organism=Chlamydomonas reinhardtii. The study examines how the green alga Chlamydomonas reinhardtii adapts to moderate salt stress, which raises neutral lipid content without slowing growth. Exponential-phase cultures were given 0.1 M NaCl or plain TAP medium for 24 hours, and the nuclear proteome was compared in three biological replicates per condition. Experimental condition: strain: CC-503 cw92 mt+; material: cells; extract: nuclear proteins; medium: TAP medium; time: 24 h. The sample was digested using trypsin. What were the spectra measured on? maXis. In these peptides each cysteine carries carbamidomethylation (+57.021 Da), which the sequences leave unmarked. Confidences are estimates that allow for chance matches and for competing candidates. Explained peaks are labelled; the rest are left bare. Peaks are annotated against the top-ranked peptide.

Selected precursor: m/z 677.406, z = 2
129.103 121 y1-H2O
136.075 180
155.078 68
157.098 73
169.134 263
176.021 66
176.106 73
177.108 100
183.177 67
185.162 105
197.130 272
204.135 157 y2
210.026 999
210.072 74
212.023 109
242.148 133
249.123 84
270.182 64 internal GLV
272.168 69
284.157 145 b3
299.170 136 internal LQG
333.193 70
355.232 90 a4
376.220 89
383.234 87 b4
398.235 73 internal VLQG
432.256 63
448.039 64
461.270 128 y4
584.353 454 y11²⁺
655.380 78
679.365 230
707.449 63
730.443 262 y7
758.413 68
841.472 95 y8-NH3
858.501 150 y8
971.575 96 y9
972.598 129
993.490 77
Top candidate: VSPVLQGLVKEGK, 99%
Formula: C61H108N16O18
Calculated monoisotopic mass: 1352.8028 Da
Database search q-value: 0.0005
Residues the ladder does not order: V1-S2, G7-V9, K10-E11, G12-K13